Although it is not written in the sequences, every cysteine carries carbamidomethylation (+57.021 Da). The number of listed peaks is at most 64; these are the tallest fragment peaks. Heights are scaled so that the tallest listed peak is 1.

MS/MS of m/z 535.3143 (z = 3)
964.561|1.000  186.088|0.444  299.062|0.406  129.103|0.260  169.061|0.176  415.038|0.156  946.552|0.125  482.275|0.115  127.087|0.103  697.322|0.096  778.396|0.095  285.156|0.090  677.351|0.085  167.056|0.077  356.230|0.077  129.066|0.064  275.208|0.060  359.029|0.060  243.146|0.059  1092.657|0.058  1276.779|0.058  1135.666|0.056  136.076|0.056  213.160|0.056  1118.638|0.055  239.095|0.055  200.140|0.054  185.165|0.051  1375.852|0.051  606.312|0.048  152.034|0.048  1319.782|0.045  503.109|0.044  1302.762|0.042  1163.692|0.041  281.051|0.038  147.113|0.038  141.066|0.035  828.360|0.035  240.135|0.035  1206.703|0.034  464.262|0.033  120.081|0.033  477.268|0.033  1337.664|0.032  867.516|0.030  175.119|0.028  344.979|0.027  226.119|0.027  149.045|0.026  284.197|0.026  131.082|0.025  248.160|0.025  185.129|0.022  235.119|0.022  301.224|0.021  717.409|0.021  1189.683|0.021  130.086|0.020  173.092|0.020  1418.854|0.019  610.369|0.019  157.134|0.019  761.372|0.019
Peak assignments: y1 = 147.113 | y2 = 248.160 | y4 = 482.275 | y5 = 610.369 | y8 = 867.516 | y9 = 964.561 | y10 = 1135.666 | y11 = 1206.703 | y12 = 1319.782 | y13 = 1418.854 | b2 = 186.088 | b3 = 285.156 | y1-H2O = 129.103 | y1-NH3 = 130.086 | y4-H2O = 464.262 | y9-H2O = 946.552 | y10-NH3 = 1118.638 | y11-NH3 = 1189.683 | y12-NH3 = 1302.762 | b2-NH3 = 169.061 | int. LA-CO = 157.134 | int. LA = 185.129 | int. VL-CO = 185.165 | int. VL = 213.160 | int. PH = 235.119 | int. AK[Carbamyl] = 243.146 | int. VLA = 284.197 | int. LAK[Carbamyl] = 356.230
Peptide: GQVLAK[Carbamyl]PGSIKPHTK, probability 0.65
Precursor neutral mass: 1602.921 Da

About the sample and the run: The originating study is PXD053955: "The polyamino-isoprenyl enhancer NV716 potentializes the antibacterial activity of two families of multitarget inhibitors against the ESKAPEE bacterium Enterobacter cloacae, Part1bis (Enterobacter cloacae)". This sample is of Enterobacter cloacae origin. Protease: trypsin. These spectra were measured on Q Exactive Plus. Multiply charged fragments may be listed at their singly charged m/z, since the data were charge-deconvoluted.